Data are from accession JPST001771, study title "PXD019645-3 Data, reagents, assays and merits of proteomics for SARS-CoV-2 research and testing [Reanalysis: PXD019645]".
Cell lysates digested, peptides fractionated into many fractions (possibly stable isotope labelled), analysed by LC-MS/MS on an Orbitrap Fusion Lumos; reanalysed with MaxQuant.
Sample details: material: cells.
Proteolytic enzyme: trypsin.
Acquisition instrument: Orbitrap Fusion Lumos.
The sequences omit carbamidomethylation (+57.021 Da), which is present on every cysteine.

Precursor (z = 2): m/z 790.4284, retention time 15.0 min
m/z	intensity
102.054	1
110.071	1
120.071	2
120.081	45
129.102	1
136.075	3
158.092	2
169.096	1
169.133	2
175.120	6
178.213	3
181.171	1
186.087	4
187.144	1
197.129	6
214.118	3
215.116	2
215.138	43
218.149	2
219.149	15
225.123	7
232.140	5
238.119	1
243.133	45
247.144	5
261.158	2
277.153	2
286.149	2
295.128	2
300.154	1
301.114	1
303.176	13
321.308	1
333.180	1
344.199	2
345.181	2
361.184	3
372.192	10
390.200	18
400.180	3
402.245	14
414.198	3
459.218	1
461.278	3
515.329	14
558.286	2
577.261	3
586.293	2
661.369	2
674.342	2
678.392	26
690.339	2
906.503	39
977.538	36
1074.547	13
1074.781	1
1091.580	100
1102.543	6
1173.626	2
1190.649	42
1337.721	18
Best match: ELFVNADLYIVAGR
How sure: very strong, 99%
Molecular formula: C73H114N18O21 | Share of listed intensity explained: 91% | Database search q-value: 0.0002
Assignments: 102.05 [a1], 120.08 [immonium F], 136.08 [immonium Y], 158.09 [y1-NH3], 175.12 [y1], 186.09 [int(NA)], 214.12 [int(VN)], 215.12 [y2-NH3], 215.14 [a2], 219.15 [int(FV-CO)], 225.12 [b2-H2O], 232.14 [y2], 243.13 [b2], 247.14 [int(FV)], 261.16 [int(LF)], 277.15 [int(LY)], 286.15 [y3-NH3], 300.15 [int(ADL)], 301.11 [int(NAD)], 303.18 [y3], 361.18 [int(FVN)], 372.19 [b3-H2O], 390.20 [b3], 400.18 [int(VNAD)], 402.25 [y4], 414.20 [int(NADL)], 515.33 [y5], 661.37 [y6-NH3], 674.34 [b6], 678.39 [y6], 906.50 [y8], 977.54 [y9], 1074.55 [y10-NH3], 1091.58 [y10], 1173.63 [y11-NH3], 1190.65 [y11], 1337.72 [y12]